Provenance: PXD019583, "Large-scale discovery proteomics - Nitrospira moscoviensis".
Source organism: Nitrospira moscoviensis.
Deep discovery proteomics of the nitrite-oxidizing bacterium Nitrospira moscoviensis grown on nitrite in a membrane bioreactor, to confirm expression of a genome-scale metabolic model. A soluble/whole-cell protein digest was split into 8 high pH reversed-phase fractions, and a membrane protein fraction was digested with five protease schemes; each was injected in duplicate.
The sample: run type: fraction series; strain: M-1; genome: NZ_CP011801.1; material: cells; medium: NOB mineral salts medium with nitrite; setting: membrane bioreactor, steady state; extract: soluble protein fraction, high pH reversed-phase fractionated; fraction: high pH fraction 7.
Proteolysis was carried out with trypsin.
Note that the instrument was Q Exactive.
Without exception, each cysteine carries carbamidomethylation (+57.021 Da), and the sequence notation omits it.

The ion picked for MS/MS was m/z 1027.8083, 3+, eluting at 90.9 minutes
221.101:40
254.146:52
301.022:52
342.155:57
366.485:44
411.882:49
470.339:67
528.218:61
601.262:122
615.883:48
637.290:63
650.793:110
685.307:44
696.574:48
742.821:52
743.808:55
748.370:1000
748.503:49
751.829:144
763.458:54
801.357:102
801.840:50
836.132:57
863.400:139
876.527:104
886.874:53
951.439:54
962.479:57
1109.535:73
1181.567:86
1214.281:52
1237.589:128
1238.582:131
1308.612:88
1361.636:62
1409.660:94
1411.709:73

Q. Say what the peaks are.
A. 342.155 -> b3; 528.218 -> b5; 601.262 -> b11^2; 650.793 -> b12^2; 685.307 -> b13-H2O^2; 742.821 -> b14-H2O^2; 748.370 -> y6; 751.829 -> b14^2; 801.357 -> b15^2; 863.400 -> y7; 951.439 -> b19^2; 962.479 -> y8; 1109.535 -> y9; 1237.589 -> y11; 1238.582 -> y11 isotope; 1308.612 -> y12; 1361.636 -> y26-H2O^2; 1409.660 -> y13

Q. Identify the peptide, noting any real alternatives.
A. GHFGEHAFGFNVSDVATAGAFVDPSNQFR, near certain, 99%

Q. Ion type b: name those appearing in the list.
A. b3, b5, b11, b12, b14, b15 and b19.

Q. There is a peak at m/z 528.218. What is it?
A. Assignment for m/z 528.218: b5, i.e. the first 5 residues (GHFGE), charge 1+.

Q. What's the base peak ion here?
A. m/z 748.370 is due to y6, that is, the last 6 residues (PSNQFR), charge 1+.